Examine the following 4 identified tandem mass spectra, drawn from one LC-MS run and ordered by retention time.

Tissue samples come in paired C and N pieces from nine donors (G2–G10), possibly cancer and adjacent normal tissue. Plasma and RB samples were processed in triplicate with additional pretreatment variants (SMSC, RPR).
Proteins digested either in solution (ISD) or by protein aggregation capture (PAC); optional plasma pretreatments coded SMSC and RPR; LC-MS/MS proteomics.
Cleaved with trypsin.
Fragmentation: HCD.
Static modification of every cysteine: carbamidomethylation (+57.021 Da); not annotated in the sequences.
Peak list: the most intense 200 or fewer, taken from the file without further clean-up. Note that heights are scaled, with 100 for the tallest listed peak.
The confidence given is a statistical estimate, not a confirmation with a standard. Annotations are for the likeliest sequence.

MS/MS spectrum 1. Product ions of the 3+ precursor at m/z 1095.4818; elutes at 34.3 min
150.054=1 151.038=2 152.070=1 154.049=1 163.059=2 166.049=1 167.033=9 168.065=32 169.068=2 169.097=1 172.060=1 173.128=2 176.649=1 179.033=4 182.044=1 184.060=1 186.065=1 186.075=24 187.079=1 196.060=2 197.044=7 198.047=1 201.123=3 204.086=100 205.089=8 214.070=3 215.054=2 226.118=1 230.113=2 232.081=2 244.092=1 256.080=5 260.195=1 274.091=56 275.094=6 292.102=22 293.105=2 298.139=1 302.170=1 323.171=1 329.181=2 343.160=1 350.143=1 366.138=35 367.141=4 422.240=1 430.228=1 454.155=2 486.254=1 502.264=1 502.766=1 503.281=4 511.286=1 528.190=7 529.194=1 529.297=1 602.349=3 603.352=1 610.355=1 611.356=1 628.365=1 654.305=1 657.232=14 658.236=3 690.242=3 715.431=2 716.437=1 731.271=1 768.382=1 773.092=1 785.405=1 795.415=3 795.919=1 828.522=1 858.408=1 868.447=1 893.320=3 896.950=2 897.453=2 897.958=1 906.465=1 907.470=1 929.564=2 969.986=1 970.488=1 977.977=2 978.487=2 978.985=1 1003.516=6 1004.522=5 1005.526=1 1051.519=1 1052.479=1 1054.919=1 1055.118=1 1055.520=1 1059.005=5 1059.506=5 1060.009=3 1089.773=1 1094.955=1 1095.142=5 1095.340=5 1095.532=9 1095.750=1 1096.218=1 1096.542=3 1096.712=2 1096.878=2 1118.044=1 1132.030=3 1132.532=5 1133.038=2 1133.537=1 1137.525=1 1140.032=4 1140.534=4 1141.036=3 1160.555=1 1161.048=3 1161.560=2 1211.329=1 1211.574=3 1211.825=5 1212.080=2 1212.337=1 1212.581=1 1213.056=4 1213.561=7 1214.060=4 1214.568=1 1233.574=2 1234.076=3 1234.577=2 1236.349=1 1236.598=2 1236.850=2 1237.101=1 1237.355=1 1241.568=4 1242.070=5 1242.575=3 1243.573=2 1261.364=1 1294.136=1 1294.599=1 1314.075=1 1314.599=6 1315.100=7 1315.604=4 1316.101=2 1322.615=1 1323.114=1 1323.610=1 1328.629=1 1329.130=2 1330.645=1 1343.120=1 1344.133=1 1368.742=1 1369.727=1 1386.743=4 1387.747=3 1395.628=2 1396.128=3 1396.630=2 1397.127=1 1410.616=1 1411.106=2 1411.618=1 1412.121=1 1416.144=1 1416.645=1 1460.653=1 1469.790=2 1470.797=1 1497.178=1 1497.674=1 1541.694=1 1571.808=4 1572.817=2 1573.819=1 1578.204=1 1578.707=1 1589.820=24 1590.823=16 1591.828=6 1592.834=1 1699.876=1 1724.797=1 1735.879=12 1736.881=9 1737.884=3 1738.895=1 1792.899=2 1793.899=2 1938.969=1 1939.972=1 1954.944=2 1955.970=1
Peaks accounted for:
- 503.281: y4
- 602.349: y5
- 715.431: y6
- 929.564: y8
- 343.160: b3
- 654.305: b6-18
- 768.382: b7-17
- 201.123: a2
- 168.065: HexNAc-2H2O
- 186.075: HexNAc-H2O
- 204.086: HexNAc
- 274.091: NeuAc-H2O
- 292.102: NeuAc
- 366.138: HexHexNAc
- 528.190: Hex2HexNAc
- 657.232: HexHexNAcNeuAc
- 795.415: Y1^2
- 896.950: Y2^2
- 977.977: Y3^2
- 1059.005: Y4^2
- 1140.032: Y5^2
- 1386.743: Y0
- 1589.820: Y1
- 1735.879: Y1+Fuc
- 1792.899: Y2
- 1938.969: Y2+Fuc
- 1954.944: Y3
- 244.092: internal-NE
- 169.068: HexNAc-2H2O isotope
- 187.079: HexNAc-H2O isotope
- 205.089: HexNAc isotope
- 275.094: NeuAc-H2O isotope
- 293.105: NeuAc isotope
- 367.141: HexHexNAc isotope
- 529.194: Hex2HexNAc isotope
- 603.352: y5 isotope
- 658.236: HexHexNAcNeuAc isotope
- 716.437: y6 isotope
- 795.919: Y1^2 isotope
- 897.453: Y2^2 isotope
- 897.958: Y2^2 2nd isotope
- 978.487: Y3^2 isotope
- 978.985: Y3^2 2nd isotope
- 1059.506: Y4^2 isotope
- 1060.009: Y4^2 2nd isotope
- 1140.534: Y5^2 isotope
- 1141.036: Y5^2 2nd isotope
- 1387.747: Y0 isotope
- 1590.823: Y1 isotope
- 1591.828: Y1 2nd isotope
- 1592.834: Y1 3rd isotope
- 1736.881: Y1+Fuc isotope
- 1737.884: Y1+Fuc 2nd isotope
- 1738.895: Y1+Fuc 3rd isotope
- 1793.899: Y2 isotope
- 1939.972: Y2+Fuc isotope
Matches:
#1 EVN(HexNAc4Hex4Fuc1NeuAc1)DTLLVNELK	strong
Explained intensity: 62% | Bonds covered: 5 of 11 | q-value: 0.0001 | Residues whose order the peaks leave open: E1-N3, T5-L6, N9-K12

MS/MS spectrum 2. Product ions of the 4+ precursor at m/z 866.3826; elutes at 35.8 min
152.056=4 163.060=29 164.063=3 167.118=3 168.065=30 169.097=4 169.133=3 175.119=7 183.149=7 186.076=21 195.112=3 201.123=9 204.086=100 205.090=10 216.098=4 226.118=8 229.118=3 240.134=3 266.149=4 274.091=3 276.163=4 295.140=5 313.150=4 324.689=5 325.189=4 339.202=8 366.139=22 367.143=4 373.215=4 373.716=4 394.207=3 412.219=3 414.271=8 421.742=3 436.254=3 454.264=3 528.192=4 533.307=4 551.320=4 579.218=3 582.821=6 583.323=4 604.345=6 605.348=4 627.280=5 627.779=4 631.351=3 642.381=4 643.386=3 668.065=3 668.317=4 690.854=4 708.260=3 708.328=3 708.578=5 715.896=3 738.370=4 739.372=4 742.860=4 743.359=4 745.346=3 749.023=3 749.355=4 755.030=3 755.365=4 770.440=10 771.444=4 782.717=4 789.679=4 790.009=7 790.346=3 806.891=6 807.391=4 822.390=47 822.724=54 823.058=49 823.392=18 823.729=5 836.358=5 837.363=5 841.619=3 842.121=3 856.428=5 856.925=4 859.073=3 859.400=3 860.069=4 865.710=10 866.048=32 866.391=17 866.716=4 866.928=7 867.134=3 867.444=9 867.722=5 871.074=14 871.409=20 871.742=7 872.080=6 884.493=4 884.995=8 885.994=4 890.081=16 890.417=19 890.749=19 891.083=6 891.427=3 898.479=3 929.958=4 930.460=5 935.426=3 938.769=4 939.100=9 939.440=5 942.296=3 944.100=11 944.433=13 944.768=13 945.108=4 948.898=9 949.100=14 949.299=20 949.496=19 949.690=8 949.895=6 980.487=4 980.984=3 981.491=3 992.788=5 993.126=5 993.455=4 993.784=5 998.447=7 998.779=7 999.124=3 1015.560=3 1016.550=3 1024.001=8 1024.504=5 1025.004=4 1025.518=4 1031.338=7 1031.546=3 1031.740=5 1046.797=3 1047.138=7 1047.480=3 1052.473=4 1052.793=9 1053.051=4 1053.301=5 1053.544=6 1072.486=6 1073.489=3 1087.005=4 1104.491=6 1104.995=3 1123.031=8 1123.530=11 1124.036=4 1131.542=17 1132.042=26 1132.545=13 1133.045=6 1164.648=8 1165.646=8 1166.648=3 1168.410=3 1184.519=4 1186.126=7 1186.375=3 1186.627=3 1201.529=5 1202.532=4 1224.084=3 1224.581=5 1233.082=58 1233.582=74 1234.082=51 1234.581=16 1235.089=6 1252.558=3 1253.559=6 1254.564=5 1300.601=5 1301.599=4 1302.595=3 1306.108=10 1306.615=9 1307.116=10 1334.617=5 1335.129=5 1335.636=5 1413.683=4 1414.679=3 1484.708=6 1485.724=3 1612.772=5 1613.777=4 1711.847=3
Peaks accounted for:
- 175.119: y1
- 579.218: y4
- 836.358: y6
- 935.426: y7
- 1072.486: y8
- 1201.529: y9
- 1300.601: y10
- 1413.683: y11
- 1484.708: y12
- 742.860: y12^2
- 1612.772: y13
- 806.891: y13^2
- 1711.847: y14
- 856.428: y14^2
- 929.958: y15^2
- 980.487: y16^2
- 1024.001: y17^2
- 216.098: b2
- 168.065: HexNAc-2H2O
- 186.076: HexNAc-H2O
- 204.086: HexNAc
- 366.139: HexHexNAc
- 528.192: Hex2HexNAc
- 822.390: Y1^3
- 871.074: Y1+Fuc^3
- 890.081: Y2^3
- 938.769: Y2+Fuc^3
- 944.100: Y3^3
- 1131.542: Y0^2
- 1233.082: Y1^2
- 1306.108: Y1+Fuc^2
- 1334.617: Y2^2
- 201.123: internal-VE-28
- 229.118: internal-VE
- 205.090: HexNAc isotope
- 367.143: HexHexNAc isotope
- 743.359: y12^2 isotope
- 807.391: y13^2 isotope
- 822.724: Y1^3 isotope
- 823.058: Y1^3 2nd isotope
- 823.392: Y1^3 3rd isotope
- 837.363: y6 isotope
- 856.925: y14^2 isotope
- 871.409: Y1+Fuc^3 isotope
- 871.742: Y1+Fuc^3 2nd isotope
- 872.080: Y1+Fuc^3 3rd isotope
- 890.417: Y2^3 isotope
- 890.749: Y2^3 2nd isotope
- 891.083: Y2^3 3rd isotope
- 930.460: y15^2 isotope
- 939.100: Y2+Fuc^3 isotope
- 939.440: Y2+Fuc^3 2nd isotope
- 944.433: Y3^3 isotope
- 944.768: Y3^3 2nd isotope
- 945.108: Y3^3 3rd isotope
- 980.984: y16^2 isotope
- 981.491: y16^2 2nd isotope
- 1024.504: y17^2 isotope
- 1025.004: y17^2 2nd isotope
- 1073.489: y8 isotope
- 1132.042: Y0^2 isotope
- 1132.545: Y0^2 2nd isotope
- 1133.045: Y0^2 3rd isotope
- 1202.532: y9 isotope
- 1233.582: Y1^2 isotope
- 1234.082: Y1^2 2nd isotope
- 1234.581: Y1^2 3rd isotope
- 1301.599: y10 isotope
- 1302.595: y10 2nd isotope
- 1306.615: Y1+Fuc^2 isotope
- 1307.116: Y1+Fuc^2 2nd isotope
- 1335.129: Y2^2 isotope
- 1335.636: Y2^2 2nd isotope
- 1414.679: y11 isotope
- 1485.724: y12 isotope
- 1613.777: y13 isotope
Matches:
#1 TN(HexNAc2Hex4Fuc1)STFVQALVEHVKEECDR	strong
Explained intensity: 60% | Bonds covered: 14 of 18 | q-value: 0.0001 | Residues whose order the peaks leave open: T1-N2, K14-E15, E16-D18

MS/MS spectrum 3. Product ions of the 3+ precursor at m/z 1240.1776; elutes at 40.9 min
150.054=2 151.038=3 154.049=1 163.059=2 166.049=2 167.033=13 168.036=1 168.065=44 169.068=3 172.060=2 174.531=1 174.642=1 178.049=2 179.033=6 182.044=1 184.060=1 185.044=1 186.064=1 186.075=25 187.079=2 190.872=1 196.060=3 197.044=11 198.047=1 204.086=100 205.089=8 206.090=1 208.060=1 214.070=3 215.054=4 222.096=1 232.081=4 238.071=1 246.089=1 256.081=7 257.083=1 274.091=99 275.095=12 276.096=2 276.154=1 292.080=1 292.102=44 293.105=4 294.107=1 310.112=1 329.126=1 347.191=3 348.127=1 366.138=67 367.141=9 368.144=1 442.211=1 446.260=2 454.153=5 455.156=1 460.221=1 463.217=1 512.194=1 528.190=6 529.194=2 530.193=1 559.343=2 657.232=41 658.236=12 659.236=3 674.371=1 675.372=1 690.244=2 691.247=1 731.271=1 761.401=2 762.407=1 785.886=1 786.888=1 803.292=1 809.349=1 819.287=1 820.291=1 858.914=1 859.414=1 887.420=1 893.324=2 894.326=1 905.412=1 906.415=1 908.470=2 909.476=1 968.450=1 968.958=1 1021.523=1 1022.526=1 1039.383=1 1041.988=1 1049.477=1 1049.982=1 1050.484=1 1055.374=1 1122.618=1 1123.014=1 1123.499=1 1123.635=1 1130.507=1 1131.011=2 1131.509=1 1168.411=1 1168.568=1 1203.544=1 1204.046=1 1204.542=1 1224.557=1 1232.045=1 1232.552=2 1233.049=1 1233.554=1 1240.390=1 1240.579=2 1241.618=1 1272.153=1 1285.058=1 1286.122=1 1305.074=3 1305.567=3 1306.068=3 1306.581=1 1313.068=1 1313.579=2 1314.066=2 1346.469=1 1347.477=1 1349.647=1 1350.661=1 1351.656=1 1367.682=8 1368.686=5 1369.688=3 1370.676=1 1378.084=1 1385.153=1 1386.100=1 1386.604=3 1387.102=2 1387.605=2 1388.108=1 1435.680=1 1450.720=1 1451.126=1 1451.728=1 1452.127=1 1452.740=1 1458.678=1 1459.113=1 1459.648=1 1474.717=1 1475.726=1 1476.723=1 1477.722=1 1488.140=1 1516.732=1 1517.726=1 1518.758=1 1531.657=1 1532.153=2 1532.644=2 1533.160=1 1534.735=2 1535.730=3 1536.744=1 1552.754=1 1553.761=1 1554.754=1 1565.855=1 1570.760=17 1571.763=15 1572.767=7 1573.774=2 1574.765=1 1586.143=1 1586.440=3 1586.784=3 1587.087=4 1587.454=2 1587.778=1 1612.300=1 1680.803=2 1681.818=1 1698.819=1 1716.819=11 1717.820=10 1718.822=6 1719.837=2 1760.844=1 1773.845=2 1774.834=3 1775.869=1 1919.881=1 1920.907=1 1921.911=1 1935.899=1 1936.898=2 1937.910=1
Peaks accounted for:
- 347.191: y3
- 446.260: y4
- 559.343: y5
- 674.371: y6
- 761.401: y7
- 908.470: y8
- 809.349: b7
- 329.126: b3-18
- 442.211: b4-18
- 905.412: b8-17
- 168.065: HexNAc-2H2O
- 186.075: HexNAc-H2O
- 204.086: HexNAc
- 274.091: NeuAc-H2O
- 292.102: NeuAc
- 366.138: HexHexNAc
- 512.194: HexHexNAcFuc
- 528.190: Hex2HexNAc
- 657.232: HexHexNAcNeuAc
- 1367.682: Y0
- 1570.760: Y1
- 1716.819: Y1+Fuc
- 1773.845: Y2
- 1935.899: Y3
- 463.217: internal-LFSD
- 169.068: HexNAc-2H2O isotope
- 187.079: HexNAc-H2O isotope
- 205.089: HexNAc isotope
- 275.095: NeuAc-H2O isotope
- 276.096: NeuAc-H2O 2nd isotope
- 293.105: NeuAc isotope
- 294.107: NeuAc 2nd isotope
- 367.141: HexHexNAc isotope
- 368.144: HexHexNAc 2nd isotope
- 529.194: Hex2HexNAc isotope
- 530.193: Hex2HexNAc 2nd isotope
- 658.236: HexHexNAcNeuAc isotope
- 659.236: HexHexNAcNeuAc 2nd isotope
- 675.372: y6 isotope
- 762.407: y7 isotope
- 906.415: b8-17 isotope
- 909.476: y8 isotope
- 1368.686: Y0 isotope
- 1369.688: Y0 2nd isotope
- 1571.763: Y1 isotope
- 1572.767: Y1 2nd isotope
- 1573.774: Y1 3rd isotope
- 1717.820: Y1+Fuc isotope
- 1718.822: Y1+Fuc 2nd isotope
- 1719.837: Y1+Fuc 3rd isotope
- 1774.834: Y2 isotope
- 1936.898: Y3 isotope
- 1937.910: Y3 2nd isotope
Matches:
#1 N(HexNAc4Hex5Fuc1NeuAc2)MTLFSDLVAEK	strong
Explained intensity: 74% | Bonds covered: 6 of 11 | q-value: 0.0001 | Residues whose order the peaks leave open: N1-L4, A10-K12

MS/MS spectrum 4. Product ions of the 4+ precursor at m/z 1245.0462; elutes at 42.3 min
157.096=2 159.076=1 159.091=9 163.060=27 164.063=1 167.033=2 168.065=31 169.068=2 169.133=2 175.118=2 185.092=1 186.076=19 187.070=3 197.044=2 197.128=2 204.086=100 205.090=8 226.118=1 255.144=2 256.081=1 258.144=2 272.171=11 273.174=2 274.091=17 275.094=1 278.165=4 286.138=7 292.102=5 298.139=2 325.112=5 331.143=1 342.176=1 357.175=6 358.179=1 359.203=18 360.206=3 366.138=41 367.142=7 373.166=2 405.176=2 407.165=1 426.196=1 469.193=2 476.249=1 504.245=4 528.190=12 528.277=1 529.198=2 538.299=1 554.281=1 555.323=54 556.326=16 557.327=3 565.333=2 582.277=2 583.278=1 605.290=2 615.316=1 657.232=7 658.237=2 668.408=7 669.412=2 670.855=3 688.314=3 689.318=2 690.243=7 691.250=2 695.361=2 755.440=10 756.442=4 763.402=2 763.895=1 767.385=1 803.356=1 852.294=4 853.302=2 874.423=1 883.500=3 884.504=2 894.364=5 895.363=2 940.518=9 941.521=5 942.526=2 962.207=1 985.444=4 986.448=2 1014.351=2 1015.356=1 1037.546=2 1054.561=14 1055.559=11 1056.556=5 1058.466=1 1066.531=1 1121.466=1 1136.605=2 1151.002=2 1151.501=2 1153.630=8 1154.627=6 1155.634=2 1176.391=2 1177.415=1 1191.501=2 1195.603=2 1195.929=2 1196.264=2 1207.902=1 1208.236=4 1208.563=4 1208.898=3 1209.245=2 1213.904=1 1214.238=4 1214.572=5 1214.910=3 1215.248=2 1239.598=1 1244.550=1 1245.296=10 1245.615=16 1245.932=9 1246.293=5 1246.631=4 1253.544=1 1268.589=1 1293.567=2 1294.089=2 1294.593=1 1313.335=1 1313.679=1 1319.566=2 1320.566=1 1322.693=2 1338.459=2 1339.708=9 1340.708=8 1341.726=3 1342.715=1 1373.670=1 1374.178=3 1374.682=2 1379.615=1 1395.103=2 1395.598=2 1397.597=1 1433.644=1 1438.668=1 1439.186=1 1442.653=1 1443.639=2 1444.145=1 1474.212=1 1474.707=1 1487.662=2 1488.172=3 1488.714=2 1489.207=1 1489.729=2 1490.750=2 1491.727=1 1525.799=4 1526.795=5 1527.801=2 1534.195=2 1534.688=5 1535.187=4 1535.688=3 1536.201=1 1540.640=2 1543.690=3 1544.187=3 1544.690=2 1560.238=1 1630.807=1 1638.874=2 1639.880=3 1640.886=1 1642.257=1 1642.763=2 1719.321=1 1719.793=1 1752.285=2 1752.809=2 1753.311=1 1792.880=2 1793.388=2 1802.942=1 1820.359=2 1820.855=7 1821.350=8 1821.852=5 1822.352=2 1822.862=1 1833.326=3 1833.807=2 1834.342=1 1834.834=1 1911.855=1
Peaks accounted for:
- 175.118: y1
- 272.171: y2
- 359.203: y3
- 555.323: y5
- 278.165: y5^2
- 668.408: y6
- 755.440: y7
- 883.500: y8
- 940.518: y9
- 1054.561: y10
- 1153.630: y11
- 1339.708: y12
- 1525.799: y13
- 763.402: y13^2
- 1638.874: y14
- 187.070: b2
- 286.138: b3
- 357.175: b4
- 504.245: b5
- 605.290: b6
- 894.364: b8
- 1191.501: b11
- 1319.566: b12
- 255.144: y2-17
- 1037.546: y10-17
- 1136.605: y11-17
- 1322.693: y12-17
- 258.144: a3
- 476.249: a5
- 168.065: HexNAc-2H2O
- 186.076: HexNAc-H2O
- 204.086: HexNAc
- 366.138: HexHexNAc
- 528.190: Hex2HexNAc
- 1443.639: Y5^3
- 1820.359: Y1^2
- 157.096: internal-SP-28
- 169.133: internal-PV-28
- 185.092: internal-SP
- 197.128: internal-PV
- 298.139: internal-PEA
- 373.166: internal-WW
- 426.196: internal-PEAQ
- 159.091: imm. W
- 169.068: HexNAc-2H2O isotope
- 205.090: HexNAc isotope
- 273.174: y2 isotope
- 358.179: b4 isotope
- 360.206: y3 isotope
- 367.142: HexHexNAc isotope
- 529.198: Hex2HexNAc isotope
- 556.326: y5 isotope
- 557.327: y5 2nd isotope
- 669.412: y6 isotope
- 756.442: y7 isotope
- 884.504: y8 isotope
- 895.363: b8 isotope
- 941.521: y9 isotope
- 942.526: y9 2nd isotope
- 1055.559: y10 isotope
- 1056.556: y10 2nd isotope
- 1154.627: y11 isotope
- 1155.634: y11 2nd isotope
- 1320.566: b12 isotope
- 1340.708: y12 isotope
- 1526.795: y13 isotope
- 1527.801: y13 2nd isotope
- 1639.880: y14 isotope
- 1640.886: y14 2nd isotope
- 1820.855: Y1^2 isotope
- 1821.350: Y1^2 2nd isotope
- 1821.852: Y1^2 3rd isotope
Matches:
#1 DAVAFTCEPEAQNTTYLWWVNGQSLPVSPR, glycosylated (about 1541 Da of glycan, composition uncertain)	strong